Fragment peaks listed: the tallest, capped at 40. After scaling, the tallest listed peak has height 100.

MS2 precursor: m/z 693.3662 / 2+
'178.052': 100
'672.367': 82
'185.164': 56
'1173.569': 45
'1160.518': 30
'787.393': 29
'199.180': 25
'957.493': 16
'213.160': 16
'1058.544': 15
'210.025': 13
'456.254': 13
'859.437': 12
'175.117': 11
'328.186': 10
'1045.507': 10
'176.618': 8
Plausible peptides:
* VIDTGLDPVTAER (99%)
Modifications: none
Formula: C59H100N16O22
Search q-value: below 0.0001
From protein: Arginine deiminase (arcA, A0A9R0NQB8)
Protein positions: 318-330
Taxon: Amycolatopsis mediterranei
Ions assigned:
- 175.12: y1
- 185.16: a2
- 213.16: b2
- 328.19: b3
- 672.37: y6
- 787.39: y7
- 957.49: y9
- 1058.54: y10
- 1173.57: y11

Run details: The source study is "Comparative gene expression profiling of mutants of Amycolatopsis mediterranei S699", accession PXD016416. organism=Amycolatopsis mediterranei S699. The sample: material: cells. The digestion used trypsin. The peptides were measured on Q Exactive.